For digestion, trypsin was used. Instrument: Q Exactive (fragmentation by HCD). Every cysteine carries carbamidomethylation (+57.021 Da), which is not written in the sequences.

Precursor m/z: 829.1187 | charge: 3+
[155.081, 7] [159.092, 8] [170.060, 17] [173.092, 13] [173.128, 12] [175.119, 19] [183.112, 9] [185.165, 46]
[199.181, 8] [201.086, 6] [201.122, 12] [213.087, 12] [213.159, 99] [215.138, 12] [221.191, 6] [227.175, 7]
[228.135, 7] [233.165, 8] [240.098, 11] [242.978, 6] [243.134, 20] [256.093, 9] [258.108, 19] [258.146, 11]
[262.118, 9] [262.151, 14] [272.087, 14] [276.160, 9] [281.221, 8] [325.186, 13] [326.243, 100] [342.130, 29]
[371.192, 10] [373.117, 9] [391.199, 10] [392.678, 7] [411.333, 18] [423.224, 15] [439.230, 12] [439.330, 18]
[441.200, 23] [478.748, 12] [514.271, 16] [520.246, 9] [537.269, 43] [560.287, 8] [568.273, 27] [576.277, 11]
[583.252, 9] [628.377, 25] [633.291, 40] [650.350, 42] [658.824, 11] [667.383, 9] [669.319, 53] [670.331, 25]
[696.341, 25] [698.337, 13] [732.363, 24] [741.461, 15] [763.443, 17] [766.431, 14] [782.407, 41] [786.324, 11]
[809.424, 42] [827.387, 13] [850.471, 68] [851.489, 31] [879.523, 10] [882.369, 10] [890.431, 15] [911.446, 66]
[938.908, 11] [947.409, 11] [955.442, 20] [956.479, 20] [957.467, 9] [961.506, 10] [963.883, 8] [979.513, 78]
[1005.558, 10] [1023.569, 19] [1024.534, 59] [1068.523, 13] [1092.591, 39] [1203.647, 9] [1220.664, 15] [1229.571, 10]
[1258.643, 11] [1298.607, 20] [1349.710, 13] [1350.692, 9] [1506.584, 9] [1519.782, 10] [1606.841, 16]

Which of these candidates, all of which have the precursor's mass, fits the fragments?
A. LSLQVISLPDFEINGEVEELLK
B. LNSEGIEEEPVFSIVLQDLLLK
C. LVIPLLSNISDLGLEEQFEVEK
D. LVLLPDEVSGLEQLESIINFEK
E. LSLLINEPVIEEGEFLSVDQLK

The peptide is LVLLPDEVSGLEQLESIINFEK (D).

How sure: 99%
Explained peaks: y2 +EK at 276.16, y3 +F at 423.22, y4 +N at 537.27, y5 +I at 650.35, y6 +I at 763.44, y7 +S at 850.47, y8 +E at 979.51, y9 +L at 1092.59, y10 +Q at 1220.66, y11 +E at 1349.71, y13 +GL at 1519.78, y14 +S at 1606.84, b2 +LV at 213.16, b3 +L at 326.24, b4 +L at 439.33, b8 at 879.52, b10 +SG at 1023.57, y2-H2O at 258.15, y4-NH3 at 520.25, y8-H2O at 961.51, y10-NH3 at 1203.65, b10-H2O at 1005.56, a2 at 185.17, a4 at 411.33, internal-PDE at 342.13, internal-LEQ at 371.19, internal-PDEV at 441.20